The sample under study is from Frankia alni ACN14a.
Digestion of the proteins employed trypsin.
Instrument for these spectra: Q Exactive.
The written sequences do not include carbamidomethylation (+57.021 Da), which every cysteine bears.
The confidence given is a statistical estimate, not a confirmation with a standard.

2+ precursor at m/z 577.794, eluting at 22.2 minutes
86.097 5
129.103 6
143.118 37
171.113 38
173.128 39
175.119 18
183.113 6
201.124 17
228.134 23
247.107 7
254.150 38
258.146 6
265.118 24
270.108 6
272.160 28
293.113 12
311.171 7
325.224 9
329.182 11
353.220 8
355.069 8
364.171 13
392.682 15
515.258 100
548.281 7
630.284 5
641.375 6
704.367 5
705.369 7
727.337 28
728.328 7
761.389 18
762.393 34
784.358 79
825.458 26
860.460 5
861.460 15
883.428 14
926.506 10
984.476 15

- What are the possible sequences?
    AVTVGPDPNER	confident

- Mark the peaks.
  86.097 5 ?
129.103 6 ?
143.118 37 a2
171.113 38 b2
173.128 39 VT-CO internal
175.119 18 y1
183.113 6 VT-H2O internal
201.124 17 VT internal
228.134 23 ?
247.107 7 ?
254.150 38 b3-H2O
258.146 6 TVG internal
265.118 24 ?
270.108 6 GPD internal
272.160 28 b3
293.113 12 ?
311.171 7 ?
325.224 9 ?
329.182 11 ?
353.220 8 b4-H2O
355.069 8 ?
364.171 13 y6++
392.682 15 y7++
515.258 100 y4
548.281 7 ?
630.284 5 y5
641.375 6 ?
704.367 5 ?
705.369 7 ?
727.337 28 y6
728.328 7 ?
761.389 18 ?
762.393 34 ?
784.358 79 y7
825.458 26 ?
860.460 5 ?
861.460 15 ?
883.428 14 y8
926.506 10 ?
984.476 15 y9
Probably co-isolated: EYVGGVNTGTR [z=2] - b2 293.11, y5 548.28, y7 704.37, y8 761.39, y9 860.46